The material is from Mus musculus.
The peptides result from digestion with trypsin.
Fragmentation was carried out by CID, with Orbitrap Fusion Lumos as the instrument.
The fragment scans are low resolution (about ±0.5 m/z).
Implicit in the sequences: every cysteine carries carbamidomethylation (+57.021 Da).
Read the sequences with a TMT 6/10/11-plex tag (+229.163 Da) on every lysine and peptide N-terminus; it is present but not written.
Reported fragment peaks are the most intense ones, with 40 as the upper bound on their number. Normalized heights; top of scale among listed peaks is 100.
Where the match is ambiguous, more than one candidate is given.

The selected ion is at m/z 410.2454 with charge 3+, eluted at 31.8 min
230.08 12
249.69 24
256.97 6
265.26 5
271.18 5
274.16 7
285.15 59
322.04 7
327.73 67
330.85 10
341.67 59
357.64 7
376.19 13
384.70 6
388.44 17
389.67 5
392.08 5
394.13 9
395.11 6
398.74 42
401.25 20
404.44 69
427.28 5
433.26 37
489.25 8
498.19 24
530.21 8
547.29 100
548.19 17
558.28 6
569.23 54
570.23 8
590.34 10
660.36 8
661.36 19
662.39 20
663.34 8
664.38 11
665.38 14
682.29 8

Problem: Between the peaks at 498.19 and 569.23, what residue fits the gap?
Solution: gap=71.04; residue=alanine (A); residue mass=71.04

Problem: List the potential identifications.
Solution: MHAINGK
Confidence in the match: 99%

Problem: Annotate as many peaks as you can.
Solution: y1 at 376.19 | y2 at 433.26 | y3 at 547.29 | y3 2+ at 274.16 | y4 at 660.36 | y4 2+ at 330.85 | b2 at 498.19 | b2 2+ at 249.69 | b3 at 569.23 | b3 2+ at 285.15 | b4 at 682.29 | b4 2+ at 341.67 | b5 2+ at 398.74 | b6 2+ at 427.28 | y3-NH3 at 530.21 | p-H2O 3+ at 404.44 | y3 isotope at 548.19 | b3 isotope at 570.23

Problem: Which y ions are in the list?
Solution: y1, y2, y3 and y4.

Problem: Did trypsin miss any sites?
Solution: There are none.

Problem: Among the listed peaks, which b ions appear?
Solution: b2, b3, b4, b5 and b6.